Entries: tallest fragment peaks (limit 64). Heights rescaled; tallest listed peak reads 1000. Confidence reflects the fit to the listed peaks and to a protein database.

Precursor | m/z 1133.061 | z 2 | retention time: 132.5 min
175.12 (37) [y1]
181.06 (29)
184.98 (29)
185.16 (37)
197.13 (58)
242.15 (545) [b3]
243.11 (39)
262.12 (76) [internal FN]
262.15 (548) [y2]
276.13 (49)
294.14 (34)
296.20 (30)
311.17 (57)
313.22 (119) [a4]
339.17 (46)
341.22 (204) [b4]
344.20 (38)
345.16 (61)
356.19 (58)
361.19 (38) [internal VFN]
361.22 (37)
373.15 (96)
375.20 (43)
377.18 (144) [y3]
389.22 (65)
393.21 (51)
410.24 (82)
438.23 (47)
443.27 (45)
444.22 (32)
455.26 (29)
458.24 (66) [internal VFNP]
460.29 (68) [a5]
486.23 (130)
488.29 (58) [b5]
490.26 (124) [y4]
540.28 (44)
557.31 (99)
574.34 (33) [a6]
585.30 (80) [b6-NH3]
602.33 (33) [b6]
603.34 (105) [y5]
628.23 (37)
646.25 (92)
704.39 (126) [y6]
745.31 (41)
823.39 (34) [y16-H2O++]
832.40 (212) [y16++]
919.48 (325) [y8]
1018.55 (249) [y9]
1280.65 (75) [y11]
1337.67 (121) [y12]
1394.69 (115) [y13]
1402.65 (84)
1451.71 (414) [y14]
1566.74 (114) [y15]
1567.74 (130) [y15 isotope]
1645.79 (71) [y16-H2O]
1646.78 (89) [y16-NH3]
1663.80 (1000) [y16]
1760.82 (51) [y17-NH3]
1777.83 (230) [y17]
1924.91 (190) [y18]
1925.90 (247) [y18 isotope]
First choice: GALVFNPDGGGFDVSQTLLDSR
Probability correct: 0.99
Other candidates: none found
Modifications: none
Chemical formula: C99H153N27O34
Matched intensity: 79%
Cleavages seen: 17 of 21
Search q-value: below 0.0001
Precursor neutral mass: 2264.107 Da

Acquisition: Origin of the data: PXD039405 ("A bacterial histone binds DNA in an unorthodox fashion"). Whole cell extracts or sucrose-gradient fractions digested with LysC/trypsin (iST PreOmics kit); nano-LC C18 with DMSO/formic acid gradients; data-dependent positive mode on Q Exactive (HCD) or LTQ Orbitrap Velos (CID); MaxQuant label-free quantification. Sample details: organism: Bdellovibrio bacteriovorus; material: cells; extract: whole cell extract; method: Q Exactive, HCD, 120 min gradient. The enzyme used for digestion was trypsin. Fragmentation technique: HCD.